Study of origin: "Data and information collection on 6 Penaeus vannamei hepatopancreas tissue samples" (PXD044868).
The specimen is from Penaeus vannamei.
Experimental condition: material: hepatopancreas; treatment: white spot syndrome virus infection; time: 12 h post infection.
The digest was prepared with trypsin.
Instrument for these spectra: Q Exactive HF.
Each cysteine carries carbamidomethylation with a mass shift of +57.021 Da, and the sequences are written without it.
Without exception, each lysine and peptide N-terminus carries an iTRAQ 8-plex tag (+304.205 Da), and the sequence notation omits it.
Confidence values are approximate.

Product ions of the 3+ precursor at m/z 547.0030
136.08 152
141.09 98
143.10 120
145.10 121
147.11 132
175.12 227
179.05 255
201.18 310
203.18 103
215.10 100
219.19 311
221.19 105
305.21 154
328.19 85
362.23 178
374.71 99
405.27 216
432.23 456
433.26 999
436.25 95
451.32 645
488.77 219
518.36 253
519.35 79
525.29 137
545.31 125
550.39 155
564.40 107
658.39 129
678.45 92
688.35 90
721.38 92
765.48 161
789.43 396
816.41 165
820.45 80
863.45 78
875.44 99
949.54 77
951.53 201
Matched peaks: y1 = 451.32 | y2 = 550.39 | b4++ = 374.71 | b5 = 863.45 | b5++ = 432.23 | b6++ = 488.77 | b7++ = 545.31
Assignment: RTADDLLVK
Assignment confidence: firm, 99%
Molecular formula: C58[13C]14H127N19[15N]2O21
Calculated mass: 1637.9926 Da
Precursor mass error: -3.3 ppm
Intensity explained: 23%
Cleavages seen: 5 of 8
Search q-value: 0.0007
Organism: Penaeus vannamei
Neutral mass: 1637.987 Da